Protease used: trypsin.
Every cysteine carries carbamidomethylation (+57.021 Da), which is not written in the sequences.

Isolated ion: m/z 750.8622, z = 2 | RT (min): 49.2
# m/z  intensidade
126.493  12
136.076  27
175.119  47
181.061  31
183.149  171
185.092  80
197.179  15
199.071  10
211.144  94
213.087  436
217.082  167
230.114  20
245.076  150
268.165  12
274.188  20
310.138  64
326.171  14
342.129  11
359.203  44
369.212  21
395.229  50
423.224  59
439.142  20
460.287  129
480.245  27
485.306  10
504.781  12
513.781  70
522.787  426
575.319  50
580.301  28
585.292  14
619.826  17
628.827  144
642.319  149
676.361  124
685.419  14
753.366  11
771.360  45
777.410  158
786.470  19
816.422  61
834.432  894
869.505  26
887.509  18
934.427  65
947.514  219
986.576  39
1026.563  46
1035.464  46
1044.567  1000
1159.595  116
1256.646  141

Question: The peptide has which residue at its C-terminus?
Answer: Arginine, i.e. R.

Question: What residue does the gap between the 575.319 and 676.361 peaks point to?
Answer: The spacing comes out at 101.042. That corresponds to threonine (T), residue mass 101.048.

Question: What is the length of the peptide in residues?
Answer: 14 residues in total.

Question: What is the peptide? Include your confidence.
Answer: DEPDPLGTTDSVVR - 99%

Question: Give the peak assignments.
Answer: {"y1": 175.12, "int PL-CO": 183.15, "int PD-CO": 185.09, "int PL": 211.14, "int PD": 213.09, "a2": 217.08, "b2": 245.08, "int PLG": 268.17, "y2": 274.19, "int PDP": 310.14, "int DPL": 326.17, "b3": 342.13, "int PLGT": 369.21, "int PDPL": 423.22, "b4-H2O": 439.14, "y4": 460.29, "int PDPLG": 480.25, "y10-H2O²⁺": 513.78, "y10²⁺": 522.79, "y5": 575.32, "y11²⁺": 580.30, "int PLGTTD": 585.29, "y12-H2O²⁺": 619.83, "y12²⁺": 628.83, "y6": 676.36, "y7": 777.41, "y8-H2O": 816.42, "y8": 834.43, "y9": 947.51, "y10-H2O": 1026.56, "y10": 1044.57, "y11": 1159.60, "y12": 1256.65}
Apparently also in the isolation window: KGSIVSITTVTQTYEPADSPR [z=3] - y3 359.20, b5 485.31, y6 642.32, b7 685.42, y7 771.36, b8 786.47, y8 934.43